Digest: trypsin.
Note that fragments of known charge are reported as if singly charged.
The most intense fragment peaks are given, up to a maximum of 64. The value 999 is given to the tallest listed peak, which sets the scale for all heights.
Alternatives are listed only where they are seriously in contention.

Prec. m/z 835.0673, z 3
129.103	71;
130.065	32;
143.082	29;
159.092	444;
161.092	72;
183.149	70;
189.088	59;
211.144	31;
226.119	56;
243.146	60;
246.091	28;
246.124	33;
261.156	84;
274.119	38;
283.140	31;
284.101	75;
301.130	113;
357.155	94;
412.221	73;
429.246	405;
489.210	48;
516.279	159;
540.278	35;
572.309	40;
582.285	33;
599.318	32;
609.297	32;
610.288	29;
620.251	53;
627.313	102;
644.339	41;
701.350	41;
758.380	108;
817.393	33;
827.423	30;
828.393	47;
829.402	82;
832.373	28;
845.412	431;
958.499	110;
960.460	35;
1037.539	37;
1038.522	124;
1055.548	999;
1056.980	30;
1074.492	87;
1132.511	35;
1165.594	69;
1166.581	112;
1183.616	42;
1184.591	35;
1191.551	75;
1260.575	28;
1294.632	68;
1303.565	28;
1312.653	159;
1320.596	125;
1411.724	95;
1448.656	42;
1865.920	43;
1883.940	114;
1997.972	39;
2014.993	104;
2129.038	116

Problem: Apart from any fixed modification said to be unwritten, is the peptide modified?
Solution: No, none.

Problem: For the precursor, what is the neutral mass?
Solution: A neutral mass of 2502.180 Da follows from (m/z − 1.00728) × 3.

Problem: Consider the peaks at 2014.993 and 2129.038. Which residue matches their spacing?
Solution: Observed difference: 114.045. Matching residue: asparagine (N). Residue mass: 114.043.

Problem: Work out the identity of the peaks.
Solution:
y10 1055.55
W immonium 159.09
y8 845.41
y4 429.25
y5 516.28
y12 1312.65
b11 1320.60
y10-NH3 1038.52
y19 2129.04
y17 1883.94
int. WN 301.13
y11-NH3 1166.58
y9 958.50
y7 758.38
y18 2014.99
y6-NH3 627.31
y13 1411.72
b3-H2O 357.16
y2 261.16
precursor-NH3^3 829.40
b10 1191.55
y4-NH3 412.22
a2 161.09
y1-H2O 129.10
int. PL-CO 183.15
y11-H2O 1165.59
y12-H2O 1294.63
y2-H2O 243.15
b2 189.09
int. QP 226.12
b5 620.25
b4 489.21
y8-NH3 828.39
y17-H2O 1865.92
y11 1183.62
b12 1448.66
y6 644.34
y18-NH3 1997.97
int. SW 274.12
y10-H2O 1037.54
int. PLSNQ 540.28
int. SW-CO 246.12
int. PAN 283.14
int. PL 211.14
b11-NH3 1303.57
int. NM 246.09

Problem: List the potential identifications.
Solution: TSWNMTENKVEQPLSNQSPANK
P(correct): 0.99
Other contenders: nothing close

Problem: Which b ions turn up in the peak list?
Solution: b2, b4, b5, b10, b11 and b12.

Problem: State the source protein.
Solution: ubiquitinyl hydrolase 1 (LOC113501340, A0A7E5WC24, Trichoplusia ni), residues 390 to 411.

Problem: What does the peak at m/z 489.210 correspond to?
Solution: The identity of the m/z 489.210 peak is b4: the first 4 residues (TSWN), charge 1+.

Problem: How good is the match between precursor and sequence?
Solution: Theory gives m/z 835.0676; the error is then -0.3 ppm.